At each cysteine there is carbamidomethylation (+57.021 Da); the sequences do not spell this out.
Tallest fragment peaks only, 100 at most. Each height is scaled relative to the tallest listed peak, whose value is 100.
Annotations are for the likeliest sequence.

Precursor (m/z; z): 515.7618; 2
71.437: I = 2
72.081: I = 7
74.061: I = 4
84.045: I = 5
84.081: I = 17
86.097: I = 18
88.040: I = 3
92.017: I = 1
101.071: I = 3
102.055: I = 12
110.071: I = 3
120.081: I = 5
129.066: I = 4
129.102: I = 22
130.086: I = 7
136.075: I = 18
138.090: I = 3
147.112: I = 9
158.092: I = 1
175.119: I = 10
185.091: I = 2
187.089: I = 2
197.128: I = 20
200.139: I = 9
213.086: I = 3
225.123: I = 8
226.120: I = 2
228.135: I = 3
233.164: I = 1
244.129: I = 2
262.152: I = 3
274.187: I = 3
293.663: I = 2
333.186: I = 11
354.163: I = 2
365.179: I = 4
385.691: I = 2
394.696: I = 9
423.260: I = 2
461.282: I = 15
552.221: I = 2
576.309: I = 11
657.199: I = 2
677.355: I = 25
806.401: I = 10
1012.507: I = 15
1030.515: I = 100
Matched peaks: 74.06 immonium T, 84.05 a1, 84.08 immonium K-NH3, 86.10 immonium L/I, 88.04 immonium D, 101.07 immonium Q, 102.06 immonium E, 158.09 y1-NH3, 175.12 y1, 197.13 a2, 225.12 b2, 262.15 y2, 333.19 y3, 354.16 b3, 394.70 y7-H2O(2+), 461.28 y4, 552.22 b5-H2O, 576.31 y5, 677.36 y6, 806.40 y7, 1030.52 p
Best match: [-17.0265]-QIETDKASR
Probability correct: 0.99
Calculated monoisotopic mass: 1029.5091 Da
Matched intensity: 69%
Backbone bonds with an ion: 7 of 8
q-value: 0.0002
Precursor neutral mass: 1029.509 Da
Residues the ladder does not order: Q1-I2

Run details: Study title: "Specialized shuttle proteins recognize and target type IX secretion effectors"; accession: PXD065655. Sample from Flavobacterium johnsoniae. Conditions of this sample: strain: CJ1827 (streptomycin-resistant derivative of ATCC 17061); material: cell lysate; medium: Casitone Yeast Extract (CYE); extract: anti-GFP co-immunoprecipitation after DSSO cross-linking. Proteins were cut into peptides with trypsin. Source instrument: Q Exactive Plus. These are deconvoluted peaks, so an ion of higher charge, the precursor included, can appear at its 1+ m/z.